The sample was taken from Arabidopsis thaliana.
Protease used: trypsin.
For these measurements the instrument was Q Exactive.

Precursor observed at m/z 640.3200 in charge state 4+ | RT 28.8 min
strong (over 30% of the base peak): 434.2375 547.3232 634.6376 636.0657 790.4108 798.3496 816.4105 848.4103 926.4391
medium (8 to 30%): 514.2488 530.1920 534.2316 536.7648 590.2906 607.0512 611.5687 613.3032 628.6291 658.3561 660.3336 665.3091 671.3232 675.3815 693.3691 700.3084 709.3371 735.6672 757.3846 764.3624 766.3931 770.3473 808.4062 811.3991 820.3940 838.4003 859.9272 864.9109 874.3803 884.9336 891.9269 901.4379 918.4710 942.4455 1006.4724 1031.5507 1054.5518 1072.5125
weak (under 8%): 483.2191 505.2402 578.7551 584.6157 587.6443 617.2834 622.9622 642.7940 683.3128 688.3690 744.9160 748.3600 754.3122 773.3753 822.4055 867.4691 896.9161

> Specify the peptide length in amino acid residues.
21 residues in total.

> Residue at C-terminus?
Residue: arginine (R).

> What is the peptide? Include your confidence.
DFRDTYKTEQDKLQDQISTAR, 0.99

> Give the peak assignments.
434.2375 = y4, 547.3232 = y5, 675.3815 = y6, 790.4108 = y7, 918.4710 = y8, 1031.5507 = y9, 766.3931 = y13^2, 587.6443 = y15^3, 534.2316 = b4, 798.3496 = b6, 926.4391 = b7, 514.2488 = b8^2, 642.7940 = b10^2, 700.3084 = b11^2, 764.3624 = b12^2, 884.9336 = b14^2, 590.2906 = b14^3, 942.4455 = b15^2, 628.6291 = b15^3, 1006.4724 = b16^2, 671.3232 = b16^3, 658.3561 = y6-NH3, 773.3753 = y7-NH3, 901.4379 = y8-NH3, 757.3846 = y13-H2O^2, 808.4062 = y14-NH3^2, 505.2402 = b8-H2O^2, 770.3473 = a6, 636.0657 = p-NH3^4

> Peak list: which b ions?
b4, b6, b7, b8, b10, b11, b12, b14, b15 and b16.

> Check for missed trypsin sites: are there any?
Yes; the enzyme missed 3, after R3, K7 and K12.

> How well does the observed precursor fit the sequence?
Taking 640.3175 as the calculated m/z, the error equals +3.9 ppm.